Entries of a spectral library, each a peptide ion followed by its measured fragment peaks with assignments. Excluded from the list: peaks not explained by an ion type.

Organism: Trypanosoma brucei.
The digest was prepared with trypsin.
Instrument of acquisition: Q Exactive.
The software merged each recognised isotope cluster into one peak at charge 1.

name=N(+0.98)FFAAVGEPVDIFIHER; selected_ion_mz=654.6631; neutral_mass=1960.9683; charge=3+
M/Z | Relative intensity | Annotation
102.055 | 38 | E immonium
120.081 | 491 | F immonium
158.093 | 30 | y1-NH3
159.078 | 48 | int. GE-CO
169.134 | 69 | int. PV-CO
175.119 | 191 | y1
187.072 | 59 | int. GE
191.118 | 63 | int. FA-CO
197.128 | 35 | int. PV
219.113 | 67 | int. FA
235.108 | 468 | a2
263.103 | 238 | b2
290.151 | 46 | int. FAA
312.155 | 48 | int. PVD
410.173 | 53 | b3
424.186 | 28 | y3-NH3
441.219 | 62 | y3
481.212 | 32 | b4
554.305 | 58 | y4
701.370 | 220 | y5
814.457 | 157 | y6
929.484 | 222 | y7
1125.611 | 999 | y9
1311.647 | 77 | y11
END
Reliability: 98%

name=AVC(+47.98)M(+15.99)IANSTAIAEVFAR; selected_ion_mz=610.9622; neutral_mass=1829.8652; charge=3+
M/Z | Relative intensity | Annotation
102.056 | 58 | E immonium
120.081 | 380 | F immonium
143.118 | 180 | a2
157.134 | 133 | int. IA-CO
158.093 | 56 | y1-NH3
171.113 | 84 | b2
173.093 | 39 | int. TA
175.119 | 262 | y1
185.129 | 89 | int. IA
201.088 | 66 | int. AE
219.114 | 46 | int. FA
246.156 | 70 | y2
393.225 | 187 | y3
469.142 | 247 | b4
492.295 | 296 | y4
582.226 | 91 | b5
621.338 | 492 | y5
692.374 | 999 | y6
805.458 | 402 | y7
876.492 | 267 | y8
END
Reliability: 90%

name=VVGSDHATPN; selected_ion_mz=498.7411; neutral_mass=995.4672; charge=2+
M/Z | Relative intensity | Annotation
110.072 | 198 | H immonium
133.061 | 24 | y1
171.149 | 999 | a2
199.144 | 212 | b2
209.103 | 27 | int. HA
213.087 | 119 | y2-NH3
230.114 | 540 | y2
253.091 | 15 | int. DH
324.130 | 16 | int. DHA
331.162 | 19 | y3
397.147 | 24 | int. GSDH
402.199 | 13 | y4
539.256 | 30 | y5
666.323 | 34 | b7
749.363 | 22 | b8-H2O
767.363 | 55 | b8
780.326 | 126 | y8-H2O
781.313 | 29 | y8-NH3
798.335 | 312 | y8
897.406 | 15 | y9
END
Reliability: 99%